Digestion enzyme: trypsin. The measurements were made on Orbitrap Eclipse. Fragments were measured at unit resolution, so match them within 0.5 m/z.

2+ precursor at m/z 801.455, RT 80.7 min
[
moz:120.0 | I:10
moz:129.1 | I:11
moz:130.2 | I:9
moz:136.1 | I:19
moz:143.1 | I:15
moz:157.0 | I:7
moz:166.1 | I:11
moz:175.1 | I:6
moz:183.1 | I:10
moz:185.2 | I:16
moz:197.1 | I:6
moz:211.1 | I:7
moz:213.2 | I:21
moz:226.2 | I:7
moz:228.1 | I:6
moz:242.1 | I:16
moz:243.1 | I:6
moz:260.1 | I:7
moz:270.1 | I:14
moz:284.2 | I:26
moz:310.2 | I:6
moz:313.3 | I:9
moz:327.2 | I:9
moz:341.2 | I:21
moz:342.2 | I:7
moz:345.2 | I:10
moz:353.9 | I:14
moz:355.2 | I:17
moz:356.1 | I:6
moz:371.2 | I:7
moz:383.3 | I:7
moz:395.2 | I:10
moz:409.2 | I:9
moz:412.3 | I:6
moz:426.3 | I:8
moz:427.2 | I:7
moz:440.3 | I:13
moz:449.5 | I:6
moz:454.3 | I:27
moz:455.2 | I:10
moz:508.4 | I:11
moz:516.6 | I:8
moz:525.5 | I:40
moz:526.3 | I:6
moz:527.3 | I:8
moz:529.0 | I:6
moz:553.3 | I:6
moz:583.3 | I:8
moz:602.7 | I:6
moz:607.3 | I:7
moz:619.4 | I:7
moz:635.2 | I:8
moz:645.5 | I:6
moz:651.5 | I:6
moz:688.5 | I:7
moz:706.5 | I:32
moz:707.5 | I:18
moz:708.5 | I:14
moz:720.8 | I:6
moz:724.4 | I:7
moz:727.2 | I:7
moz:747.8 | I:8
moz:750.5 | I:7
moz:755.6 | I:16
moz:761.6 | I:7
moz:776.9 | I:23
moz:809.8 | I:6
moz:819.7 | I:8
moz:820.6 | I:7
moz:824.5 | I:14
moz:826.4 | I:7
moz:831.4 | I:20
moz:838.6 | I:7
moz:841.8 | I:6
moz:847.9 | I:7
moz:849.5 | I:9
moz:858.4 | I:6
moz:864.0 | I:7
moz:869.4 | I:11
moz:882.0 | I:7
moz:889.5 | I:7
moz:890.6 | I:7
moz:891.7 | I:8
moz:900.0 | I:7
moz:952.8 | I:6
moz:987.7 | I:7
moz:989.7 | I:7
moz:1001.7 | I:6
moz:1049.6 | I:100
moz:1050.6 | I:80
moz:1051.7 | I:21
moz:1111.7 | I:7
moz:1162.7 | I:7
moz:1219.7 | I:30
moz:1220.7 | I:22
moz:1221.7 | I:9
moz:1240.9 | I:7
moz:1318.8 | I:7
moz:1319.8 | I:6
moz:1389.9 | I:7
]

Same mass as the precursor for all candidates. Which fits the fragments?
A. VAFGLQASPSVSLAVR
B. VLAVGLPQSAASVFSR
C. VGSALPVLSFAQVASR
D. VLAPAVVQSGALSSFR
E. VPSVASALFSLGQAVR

B: VLAVGLPQSAASVFSR. Matching b and y ions: 2 for A, 17 for B, 4 for C, 12 for D and 8 for E.

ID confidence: 99%
Peak assignments: 120.0 [imm(F)], 175.1 [y(1)], 185.2 [a(2)], 213.2 [b(2)], 284.2 [b(3)], 383.3 [b(4)], 409.2 [y(3)], 412.3 [a(5)], 440.3 [b(5)], 508.4 [y(4)], 525.5 [y(10) 2+ or a(6)], 553.3 [b(6)], 750.5 [a(8)], 761.6 [b(8)-NH3], 824.5 [y(8)], 989.7 [b(11)-H2O], 1049.6 [y(10)], 1050.6 [y(10) isotope], 1162.7 [y(11)], 1219.7 [y(12)], 1220.7 [y(12) isotope], 1318.8 [y(13)], 1319.8 [y(13) isotope], 1389.9 [y(14)]